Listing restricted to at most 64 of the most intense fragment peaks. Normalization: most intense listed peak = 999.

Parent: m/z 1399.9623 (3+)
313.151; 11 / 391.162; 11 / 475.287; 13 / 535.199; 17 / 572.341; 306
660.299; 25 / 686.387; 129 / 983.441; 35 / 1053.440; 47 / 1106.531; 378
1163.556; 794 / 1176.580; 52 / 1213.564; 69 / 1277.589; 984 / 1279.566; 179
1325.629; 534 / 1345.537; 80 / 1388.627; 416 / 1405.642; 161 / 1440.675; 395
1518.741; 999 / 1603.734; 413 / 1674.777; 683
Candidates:
* DGFADTLLQHNIDYAC[Carbamidomethyl]GNGADC[Carbamidomethyl]TGILQNGPC[Carbamidomethyl]YNPNTIK | strong
Mods: carbamidomethylation on C16, carbamidomethylation on C22 and carbamidomethylation on C31 | Chemical formula: C177H269N51O62S3 | Error: +0.6 ppm | Observed mass: 4196.865 Da | Order not fixed by the main ion series: D1-A4, D5-D13, C16-I25, P30-Y32, N35-K38
Labelled peaks: 313.15 (int PNT) | 391.16 (b4) | 475.29 (y4) | 535.20 (int PC[Carbamidomethyl]YN) | 572.34 (y5) | 686.39 (y6) | 1106.53 (y9) | 1163.56 (y10) | 1277.59 (y11) | 1388.63 (y12-NH3) | 1405.64 (y12) | 1440.68 (b13) | 1518.74 (y13) | 1603.73 (b14) | 1674.78 (b15)

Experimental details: Peptides were produced with trypsin as the protease. Note that the instrument was Q Exactive.